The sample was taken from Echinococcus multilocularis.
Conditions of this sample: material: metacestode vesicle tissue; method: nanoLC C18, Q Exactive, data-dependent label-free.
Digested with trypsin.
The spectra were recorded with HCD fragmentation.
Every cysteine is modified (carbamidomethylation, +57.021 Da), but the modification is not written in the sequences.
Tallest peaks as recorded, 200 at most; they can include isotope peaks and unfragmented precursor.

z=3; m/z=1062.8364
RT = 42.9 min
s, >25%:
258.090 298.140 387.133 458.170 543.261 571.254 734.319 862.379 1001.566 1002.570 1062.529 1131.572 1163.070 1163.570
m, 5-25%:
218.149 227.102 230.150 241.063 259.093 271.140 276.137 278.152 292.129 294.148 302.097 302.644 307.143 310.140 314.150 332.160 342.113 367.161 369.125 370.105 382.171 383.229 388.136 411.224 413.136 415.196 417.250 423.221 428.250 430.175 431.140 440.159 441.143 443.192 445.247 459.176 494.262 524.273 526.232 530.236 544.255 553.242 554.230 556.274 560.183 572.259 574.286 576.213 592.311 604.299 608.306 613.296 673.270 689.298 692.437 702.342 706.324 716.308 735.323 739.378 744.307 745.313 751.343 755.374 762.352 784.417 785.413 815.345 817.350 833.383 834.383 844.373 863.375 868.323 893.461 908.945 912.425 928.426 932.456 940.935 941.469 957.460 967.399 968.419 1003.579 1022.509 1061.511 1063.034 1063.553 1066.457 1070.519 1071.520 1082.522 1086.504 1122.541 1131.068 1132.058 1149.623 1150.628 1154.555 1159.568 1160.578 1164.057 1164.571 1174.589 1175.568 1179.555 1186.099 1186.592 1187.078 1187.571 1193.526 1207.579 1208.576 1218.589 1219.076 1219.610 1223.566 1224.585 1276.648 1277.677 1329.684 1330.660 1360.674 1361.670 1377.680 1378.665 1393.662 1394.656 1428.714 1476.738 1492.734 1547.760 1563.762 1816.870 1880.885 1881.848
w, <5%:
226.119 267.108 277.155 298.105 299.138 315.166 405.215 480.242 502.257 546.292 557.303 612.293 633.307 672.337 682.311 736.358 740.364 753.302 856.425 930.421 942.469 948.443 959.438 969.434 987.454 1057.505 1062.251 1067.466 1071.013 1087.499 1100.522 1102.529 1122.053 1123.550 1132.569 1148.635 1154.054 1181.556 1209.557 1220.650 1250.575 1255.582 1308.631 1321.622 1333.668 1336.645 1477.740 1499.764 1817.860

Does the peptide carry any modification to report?
Yes. On the peptide: oxidation on M13.

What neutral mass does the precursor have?
(m/z − 1.00728) × 3 = 3185.487 Da.

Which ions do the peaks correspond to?
278.152 [y2], 592.311 [y5], 739.378 [y6], 941.469 [y8], 1070.519 [y9], 1207.579 [y10], 604.299 [y10(2+)], 1377.680 [y12], 1476.738 [y13], 1547.760 [y14], 912.425 [y16(2+)], 1880.885 [y17], 940.935 [y17(2+)], 1163.070 [y21(2+)], 1308.631 [y23(2+)], 258.090 [b2], 387.133 [b3], 458.170 [b4], 571.254 [b5], 734.319 [b6], 862.379 [b7], 959.438 [b8], 1193.526 [b10], 1224.585 [b22(2+)], 1360.674 [y12-17], 908.945 [y17-64(2+)], 1131.068 [y21-64(2+)], 1154.054 [y21-18(2+)], 1218.589 [y22-17(2+)], 369.125 [b3-18], 440.159 [b4-18], 553.242 [b5-18], 716.308 [b6-18], 844.373 [b7-18], 430.175 [a4], 543.261 [a5], 706.324 [a6], 834.383 [a7], 298.140 [int. PEA], 314.150 [int. PSF-18], 315.166 [int. NSI], 332.160 [int. PSF], 405.215 [int. LYQ], 411.224 [int. PEAL], 445.247 [int. PSFL], 574.286 [int. PEALY], 702.342 [int. PEALYQ], 259.093 [b2+i], 388.136 [b3+i], 459.176 [b4+i], 572.259 [b5+i], 735.323 [b6+i], 863.375 [b7+i], 942.469 [y8+i], 1071.520 [y9+i], 1131.572 [y21-64(2+)+i], 1154.555 [y21-18(2+)+i], 1163.570 [y21(2+)+i], 1208.576 [y10+i], 1361.670 [y12-17+i], 1477.740 [y13+i]

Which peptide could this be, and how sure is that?
CPEALYQPSFLGM[Oxidation]EAVGIHETTFNSIMK (0.95)

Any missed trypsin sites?
None were missed.

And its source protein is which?
Actin cytoplasmic type 5 (EmuJ_000036300, A0A087VX00), residues 260 to 287.